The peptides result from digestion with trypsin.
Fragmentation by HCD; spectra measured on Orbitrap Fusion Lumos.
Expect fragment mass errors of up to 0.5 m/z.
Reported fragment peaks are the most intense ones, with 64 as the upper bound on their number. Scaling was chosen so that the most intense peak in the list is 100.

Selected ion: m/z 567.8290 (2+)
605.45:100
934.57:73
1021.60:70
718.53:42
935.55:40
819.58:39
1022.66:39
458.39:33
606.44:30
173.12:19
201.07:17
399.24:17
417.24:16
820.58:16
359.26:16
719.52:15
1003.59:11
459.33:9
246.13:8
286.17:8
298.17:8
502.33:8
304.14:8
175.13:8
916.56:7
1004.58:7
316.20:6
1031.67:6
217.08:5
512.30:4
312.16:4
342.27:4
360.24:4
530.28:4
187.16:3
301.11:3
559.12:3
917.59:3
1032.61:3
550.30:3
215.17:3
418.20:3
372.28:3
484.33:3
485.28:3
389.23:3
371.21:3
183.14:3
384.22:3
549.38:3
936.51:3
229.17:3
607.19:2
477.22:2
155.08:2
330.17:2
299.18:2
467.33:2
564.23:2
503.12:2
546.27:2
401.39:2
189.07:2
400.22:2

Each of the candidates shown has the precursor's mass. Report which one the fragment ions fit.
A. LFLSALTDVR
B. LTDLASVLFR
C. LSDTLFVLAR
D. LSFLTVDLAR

Which one? C, LSDTLFVLAR.

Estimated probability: 0.99
Peak annotations: a2 at 173.12; y1 at 175.13; b2-H2O at 183.14; b2 at 201.07; y2-NH3 at 229.17; y2 at 246.13; b3-H2O at 298.17; b3 at 316.20; y3-NH3 at 342.27; y3 at 359.26; y3 isotope at 360.24; a4 at 389.23; b4-H2O at 399.24; b4 at 417.24; b4 isotope at 418.20; y4 at 458.39; y4 isotope at 459.33; b5-H2O at 512.30; b5 at 530.28; y5 at 605.45; y5 isotope at 606.44; y6 at 718.53; y6 isotope at 719.52; y7 at 819.58; y7 isotope at 820.58; y8-H2O at 916.56; y8 at 934.57; y8 isotope at 935.55; y9-H2O at 1003.59; y9 at 1021.60; y9 isotope at 1022.66